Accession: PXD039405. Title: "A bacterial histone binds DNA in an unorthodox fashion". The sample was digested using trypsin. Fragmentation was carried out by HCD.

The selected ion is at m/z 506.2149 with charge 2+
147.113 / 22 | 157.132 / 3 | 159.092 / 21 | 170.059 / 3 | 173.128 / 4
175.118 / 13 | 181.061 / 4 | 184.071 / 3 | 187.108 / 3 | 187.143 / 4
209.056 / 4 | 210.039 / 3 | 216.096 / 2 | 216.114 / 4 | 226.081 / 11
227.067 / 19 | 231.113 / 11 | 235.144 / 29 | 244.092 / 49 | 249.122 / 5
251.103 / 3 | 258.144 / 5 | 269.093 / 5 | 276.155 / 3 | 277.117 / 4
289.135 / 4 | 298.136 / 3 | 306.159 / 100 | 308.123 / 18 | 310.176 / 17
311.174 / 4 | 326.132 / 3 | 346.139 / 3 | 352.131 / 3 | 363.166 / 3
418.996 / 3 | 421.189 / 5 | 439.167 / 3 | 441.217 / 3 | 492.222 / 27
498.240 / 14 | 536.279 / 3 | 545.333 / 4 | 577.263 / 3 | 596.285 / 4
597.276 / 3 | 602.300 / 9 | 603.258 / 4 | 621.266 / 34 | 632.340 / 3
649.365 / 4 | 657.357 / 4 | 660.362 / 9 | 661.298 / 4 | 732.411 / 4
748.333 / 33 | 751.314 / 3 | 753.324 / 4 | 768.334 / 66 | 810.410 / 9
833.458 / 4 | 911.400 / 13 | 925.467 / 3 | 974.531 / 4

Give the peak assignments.
y1 175.118 | a2 216.096 | b2-H2O 226.081 | b2-NH3 227.067 | b2 244.092 | int FE-CO 249.122 | int FE 277.117 | y2-NH3 289.135 | y2 306.159 | a3 363.166 | y3 421.189 | y4 492.222 | y5-H2O 603.258 | y5 621.266 | y6-NH3 751.314 | y6 768.334

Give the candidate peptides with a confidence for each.
DQFEADMR, probability 0.99
Another precursor seems to contribute: VYSYGMYK/2 at m/z 505.74, with y1 147.113 | y2 310.176 | y3 441.217 | y4 498.240 | y5 661.298 | y6 748.333 | y7 911.400